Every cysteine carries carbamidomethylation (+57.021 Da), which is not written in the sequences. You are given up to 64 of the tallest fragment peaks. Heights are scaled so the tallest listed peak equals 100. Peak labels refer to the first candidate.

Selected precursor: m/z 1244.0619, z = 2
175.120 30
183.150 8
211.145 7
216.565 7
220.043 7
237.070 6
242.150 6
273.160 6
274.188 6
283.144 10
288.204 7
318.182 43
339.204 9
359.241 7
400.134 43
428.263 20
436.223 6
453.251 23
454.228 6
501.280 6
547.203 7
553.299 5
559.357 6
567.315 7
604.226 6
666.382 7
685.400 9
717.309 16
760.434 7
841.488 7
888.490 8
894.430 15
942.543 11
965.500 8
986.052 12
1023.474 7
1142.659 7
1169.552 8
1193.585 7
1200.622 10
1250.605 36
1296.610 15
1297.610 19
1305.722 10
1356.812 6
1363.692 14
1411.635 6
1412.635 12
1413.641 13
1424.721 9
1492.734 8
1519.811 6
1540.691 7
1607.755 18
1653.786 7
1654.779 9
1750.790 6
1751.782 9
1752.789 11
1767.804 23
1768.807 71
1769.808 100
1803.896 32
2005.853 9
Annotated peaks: y1 = 175.120, y2 = 274.188, y7 = 894.430, y8 = 1023.474, y10 = 1193.585, y11 = 1250.605, y12 = 1363.692, y13 = 1492.734, y14 = 1607.755
Rank 1: EFNQM(ox)DVDELGGLETNFEEVR
Conf.: very likely
Could also be: none
Modifications: oxidation on M5; Precursor error: +7.4 ppm; Matched intensity: 16%; Cleavages seen: 9 of 20; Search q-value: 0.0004; Measured neutral mass: 2486.109 Da; Residues the ladder does not order: E1-V7, G12-L13, T15-E19

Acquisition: organism=Methanococcus maripaludis. Experimental condition: strain: JJ (DSM 2067); genome: CP026606; material: cells; medium: McSe medium. Digest: trypsin. Acquired on Q Exactive with HCD.